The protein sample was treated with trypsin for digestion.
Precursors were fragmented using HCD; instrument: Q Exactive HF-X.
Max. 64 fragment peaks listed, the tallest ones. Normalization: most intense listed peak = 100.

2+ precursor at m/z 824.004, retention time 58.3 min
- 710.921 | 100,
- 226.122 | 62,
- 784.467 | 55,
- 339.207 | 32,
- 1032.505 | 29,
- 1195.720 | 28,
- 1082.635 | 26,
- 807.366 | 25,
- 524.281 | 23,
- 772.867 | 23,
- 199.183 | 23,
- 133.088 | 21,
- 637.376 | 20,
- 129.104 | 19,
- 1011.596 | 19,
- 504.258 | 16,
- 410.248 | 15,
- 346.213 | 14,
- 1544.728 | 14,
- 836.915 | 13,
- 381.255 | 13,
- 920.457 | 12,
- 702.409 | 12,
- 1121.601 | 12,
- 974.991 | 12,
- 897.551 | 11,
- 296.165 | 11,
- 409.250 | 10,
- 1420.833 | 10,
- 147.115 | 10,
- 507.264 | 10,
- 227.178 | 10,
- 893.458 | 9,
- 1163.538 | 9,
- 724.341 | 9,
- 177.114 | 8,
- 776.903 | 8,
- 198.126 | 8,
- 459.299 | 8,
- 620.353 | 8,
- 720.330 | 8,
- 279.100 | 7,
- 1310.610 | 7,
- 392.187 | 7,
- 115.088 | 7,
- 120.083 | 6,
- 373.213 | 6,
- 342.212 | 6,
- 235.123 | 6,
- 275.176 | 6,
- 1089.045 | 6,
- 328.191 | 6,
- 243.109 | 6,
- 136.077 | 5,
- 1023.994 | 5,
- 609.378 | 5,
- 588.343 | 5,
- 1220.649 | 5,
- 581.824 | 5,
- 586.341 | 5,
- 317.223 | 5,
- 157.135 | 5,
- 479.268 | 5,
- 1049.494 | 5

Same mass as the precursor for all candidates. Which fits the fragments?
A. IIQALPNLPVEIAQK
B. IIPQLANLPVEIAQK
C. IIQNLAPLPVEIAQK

Option B. Matching b and y ions: 11 for A, 13 for B and 10 for C.

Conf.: 0.99
Peaks accounted for:
129.104 y1-H2O
147.115 y1
199.183 a2
227.178 b2
275.176 y2
339.207 int(IPQ)
346.213 y3
410.248 int(PQLA)
459.299 y4
588.343 y5
637.376 int(PQLANL)
702.409 y13-NH3^2
710.921 y13^2
784.467 y7
897.551 y8
1011.596 y9
1082.635 y10
1195.720 y11
1420.833 y13